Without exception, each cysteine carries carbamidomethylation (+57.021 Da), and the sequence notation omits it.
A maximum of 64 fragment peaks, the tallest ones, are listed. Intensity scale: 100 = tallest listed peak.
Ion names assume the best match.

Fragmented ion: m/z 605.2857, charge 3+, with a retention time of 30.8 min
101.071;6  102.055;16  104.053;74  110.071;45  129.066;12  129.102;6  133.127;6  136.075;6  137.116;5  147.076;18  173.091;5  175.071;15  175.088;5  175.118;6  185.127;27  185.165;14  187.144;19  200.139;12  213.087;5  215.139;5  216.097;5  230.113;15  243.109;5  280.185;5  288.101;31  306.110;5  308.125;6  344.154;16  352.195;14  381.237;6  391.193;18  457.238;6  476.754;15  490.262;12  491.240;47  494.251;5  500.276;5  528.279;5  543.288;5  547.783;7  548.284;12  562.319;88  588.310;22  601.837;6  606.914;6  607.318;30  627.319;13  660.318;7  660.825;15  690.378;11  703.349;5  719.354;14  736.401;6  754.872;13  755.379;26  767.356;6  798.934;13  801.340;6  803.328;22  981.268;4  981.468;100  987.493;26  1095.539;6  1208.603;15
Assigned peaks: imm Q at 101.071 | imm E at 102.055 | imm M at 104.053 | imm H at 110.071 | a2 at 147.076 | AT internal at 173.091 | b2 at 175.071 | y1 at 175.118 | TQ internal at 230.113 | QN internal at 243.109 | b3-H2O at 288.101 | b3 at 306.110 | TQN internal at 344.154 | y3 at 391.193 | TQNL internal at 457.238 | y4 at 490.262 | y8²⁺ at 491.240 | y9²⁺ at 547.783 | y5 at 627.319 | y11-NH3²⁺ at 660.318 | y12²⁺ at 719.354 | y13²⁺ at 754.872 | y6 at 755.379 | y8 at 981.468 | y10 at 1208.603
Proposed peptides:
1. SSMATQNLPEQHVSER (confidence 99%)
Modifications: none | Formula: C73H120N24O28S | Calculated monoisotopic mass: 1812.8425 Da | Error: -4.0 ppm | Backbone bonds with an ion: 11 of 15 | Species: Homo sapiens | Residues whose order the peaks leave open: T5-Q6, P9-E10, S14-E15

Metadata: In terms of species, the sample is from Homo sapiens. Sample details: extract: whole proteome; method: triplex SILAC (light/medium/heavy), basic reversed-phase fractionation, Q Exactive; silac mix: light lenalidomide 1 uM, medium lenalidomide 10 uM, heavy DMSO; fraction: 12. Proteins were subjected to digestion with trypsin. Peptide fragmentation: HCD.